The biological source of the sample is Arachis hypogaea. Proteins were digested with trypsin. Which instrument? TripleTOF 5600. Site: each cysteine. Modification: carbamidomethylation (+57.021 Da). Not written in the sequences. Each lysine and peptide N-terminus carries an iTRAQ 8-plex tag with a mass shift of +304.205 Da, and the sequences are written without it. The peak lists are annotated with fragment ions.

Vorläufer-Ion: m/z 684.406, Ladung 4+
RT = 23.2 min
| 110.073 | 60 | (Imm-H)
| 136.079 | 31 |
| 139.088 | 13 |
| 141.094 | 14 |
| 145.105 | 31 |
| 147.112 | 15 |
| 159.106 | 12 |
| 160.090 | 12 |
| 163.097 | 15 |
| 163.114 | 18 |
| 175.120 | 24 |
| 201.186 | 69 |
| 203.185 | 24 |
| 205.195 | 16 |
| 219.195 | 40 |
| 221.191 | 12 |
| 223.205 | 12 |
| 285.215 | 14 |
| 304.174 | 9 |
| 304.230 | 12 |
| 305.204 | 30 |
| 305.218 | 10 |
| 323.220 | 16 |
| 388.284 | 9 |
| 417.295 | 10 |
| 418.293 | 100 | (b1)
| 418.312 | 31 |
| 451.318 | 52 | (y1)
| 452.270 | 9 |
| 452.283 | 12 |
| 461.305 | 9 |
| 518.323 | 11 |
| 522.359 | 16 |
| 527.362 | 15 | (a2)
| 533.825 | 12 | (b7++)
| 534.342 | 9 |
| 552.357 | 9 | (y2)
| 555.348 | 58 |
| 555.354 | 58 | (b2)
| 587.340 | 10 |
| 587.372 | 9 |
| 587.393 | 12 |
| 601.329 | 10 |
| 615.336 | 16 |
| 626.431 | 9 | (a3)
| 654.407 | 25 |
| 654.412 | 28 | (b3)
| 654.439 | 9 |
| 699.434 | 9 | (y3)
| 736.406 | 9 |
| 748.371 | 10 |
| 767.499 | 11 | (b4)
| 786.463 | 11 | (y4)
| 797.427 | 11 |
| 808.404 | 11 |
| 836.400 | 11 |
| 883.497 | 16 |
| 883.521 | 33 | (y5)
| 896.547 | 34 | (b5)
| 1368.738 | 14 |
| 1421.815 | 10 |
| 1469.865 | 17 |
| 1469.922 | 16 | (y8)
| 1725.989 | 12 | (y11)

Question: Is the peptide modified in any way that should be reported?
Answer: Nope.

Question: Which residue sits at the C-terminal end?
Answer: Lysine, written K.

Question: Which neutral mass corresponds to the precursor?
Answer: 2733.595 Da [(m/z − 1.00728) × 4].

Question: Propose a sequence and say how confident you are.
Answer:
* LHVIELGAQPGKPSFTK, firm